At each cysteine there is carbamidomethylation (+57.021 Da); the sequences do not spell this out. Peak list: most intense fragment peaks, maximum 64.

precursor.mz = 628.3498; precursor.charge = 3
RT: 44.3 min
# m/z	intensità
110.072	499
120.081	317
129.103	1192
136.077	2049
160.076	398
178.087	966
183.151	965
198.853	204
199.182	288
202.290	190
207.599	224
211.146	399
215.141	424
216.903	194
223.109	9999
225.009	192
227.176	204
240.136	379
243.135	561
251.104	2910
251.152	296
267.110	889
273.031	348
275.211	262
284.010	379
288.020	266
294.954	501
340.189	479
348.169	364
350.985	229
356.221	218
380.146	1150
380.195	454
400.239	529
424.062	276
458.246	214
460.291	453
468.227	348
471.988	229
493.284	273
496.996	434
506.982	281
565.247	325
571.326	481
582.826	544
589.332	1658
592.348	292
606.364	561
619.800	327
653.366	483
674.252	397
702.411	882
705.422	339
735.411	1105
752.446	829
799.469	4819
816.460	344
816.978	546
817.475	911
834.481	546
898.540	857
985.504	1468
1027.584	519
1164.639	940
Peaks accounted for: y2 275.211; y4 460.291; y5 589.332; y6 702.411; y7 799.469; y7(2+) 400.239; y8 898.540; y9 1027.584; y10 1164.639; y10(2+) 582.826; y13(2+) 752.446; y14(2+) 816.978; b2 251.104; b3 380.146; b8 985.504; y1-H2O 129.103; y5-H2O 571.326; a2 223.109; int(PI-CO) 183.151; int(IL-CO) 199.182; int(PI) 211.146; int(EI-CO) 215.141; int(IL) 227.176; int(EI) 243.135; int(LH) 251.152; int(HE) 267.110; int(PIE) 340.189; int(EIL) 356.221; int(LHE) 380.195; int(PIEGQK) 653.366; imm H 110.072; imm Y 136.077; y14(2+) M+1 817.475
Top hit: SYEILLHEVPIEGQKK, probability 0.99
PTMs: none | Molecular formula: C86H139N21O26 | Monoisotopic mass: 1882.0200 Da | Precursor mass error: +4.0 ppm | Explained intensity: 77% | Bond coverage: 10 of 15 | Protein: Krev interaction trapped protein 1 (KRIT1, O00522) | Species: Homo sapiens | Residues the ladder does not order: S1-Y2, G13-Q14

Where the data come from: Species sampled: Homo sapiens. Protein cleavage by trypsin. Fragmentation method: HCD.